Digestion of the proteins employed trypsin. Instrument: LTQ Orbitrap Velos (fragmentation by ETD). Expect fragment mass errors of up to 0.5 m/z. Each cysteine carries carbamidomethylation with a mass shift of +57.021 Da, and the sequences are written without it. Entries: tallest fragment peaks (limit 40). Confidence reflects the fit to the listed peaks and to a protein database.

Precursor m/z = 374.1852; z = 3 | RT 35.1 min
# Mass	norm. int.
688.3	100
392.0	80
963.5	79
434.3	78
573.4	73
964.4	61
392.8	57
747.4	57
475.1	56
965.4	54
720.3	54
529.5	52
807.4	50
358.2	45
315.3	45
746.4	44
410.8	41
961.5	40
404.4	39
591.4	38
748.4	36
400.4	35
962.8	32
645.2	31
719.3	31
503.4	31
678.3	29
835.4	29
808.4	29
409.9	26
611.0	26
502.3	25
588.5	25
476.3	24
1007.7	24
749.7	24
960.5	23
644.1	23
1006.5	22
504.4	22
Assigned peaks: 315.3 (z2) | 573.4 (z4) | 688.3 (z5) | 835.4 (z6) | 475.1 (z7(2+)) | 503.4 (z8(2+)) | 434.3 (c4) | 678.3 (c6) | 807.4 (c7) | 963.5 (c8)
Proposed peptides:
* VGIM(+15.99)DEERR (very high, 99%)
Mods: oxidation on M4
Molecular formula: C44H77N15O17S
Calculated mass: 1119.5343 Da
Error: -0.4 ppm
Cleavages seen: 8 of 8
Measured neutral mass: 1119.534 Da
Order not fixed by the main ion series: none